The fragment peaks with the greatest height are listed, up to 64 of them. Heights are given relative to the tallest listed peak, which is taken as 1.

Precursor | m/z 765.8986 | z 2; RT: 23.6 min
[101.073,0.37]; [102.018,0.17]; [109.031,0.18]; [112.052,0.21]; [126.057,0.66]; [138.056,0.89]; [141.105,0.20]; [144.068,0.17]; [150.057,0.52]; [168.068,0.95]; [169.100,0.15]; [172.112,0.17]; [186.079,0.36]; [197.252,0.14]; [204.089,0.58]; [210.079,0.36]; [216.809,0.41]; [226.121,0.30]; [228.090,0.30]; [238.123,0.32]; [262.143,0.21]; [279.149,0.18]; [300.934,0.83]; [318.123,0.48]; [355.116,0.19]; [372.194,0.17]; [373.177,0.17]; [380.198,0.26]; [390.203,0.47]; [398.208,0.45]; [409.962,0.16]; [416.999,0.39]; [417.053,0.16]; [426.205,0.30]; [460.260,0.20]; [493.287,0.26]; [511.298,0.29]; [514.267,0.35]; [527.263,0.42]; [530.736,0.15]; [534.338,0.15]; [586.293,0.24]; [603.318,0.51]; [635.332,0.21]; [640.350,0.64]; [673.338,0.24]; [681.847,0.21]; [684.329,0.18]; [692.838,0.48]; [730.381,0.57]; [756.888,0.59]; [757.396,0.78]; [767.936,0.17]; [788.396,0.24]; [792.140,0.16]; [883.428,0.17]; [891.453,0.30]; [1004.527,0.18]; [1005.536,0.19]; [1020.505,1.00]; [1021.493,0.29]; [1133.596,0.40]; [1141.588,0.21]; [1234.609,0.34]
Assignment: APQTIHQDIHQDK (confidence 99%)
Formula: C65H103N21O22
Theoretical neutral mass: 1529.7587 Da
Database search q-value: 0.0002
Observed mass: 1529.783 Da
Residues whose order the peaks leave open: Q7-D8
Ions assigned:
ion	m/z
Q immonium	101.073
a2	141.105
b2	169.100
y2	262.143
b3-H2O	279.149
y3-H2O	372.194
y3-NH3	373.177
b4-H2O	380.198
y3	390.203
b4	398.208
b5-H2O	493.287
b5	511.298
y4	527.263
b11^2	635.332
y5	640.350
y11-NH3^2	673.338
y11^2	681.847
b12-NH3^2	684.329
b12^2	692.838
y12^2	730.381
precursor-H2O^2	756.888
precursor-NH3^2	757.396
y7	883.428
b8	891.453
b9	1004.527
b9 iso1	1005.536
y8	1020.505
y9	1133.596
b10	1141.588
y10	1234.609

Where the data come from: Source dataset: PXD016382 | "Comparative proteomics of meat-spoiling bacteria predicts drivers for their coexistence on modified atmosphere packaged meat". The digestion used trypsin. The instrument in this experiment was Q Exactive HF-X; ions were fragmented by HCD.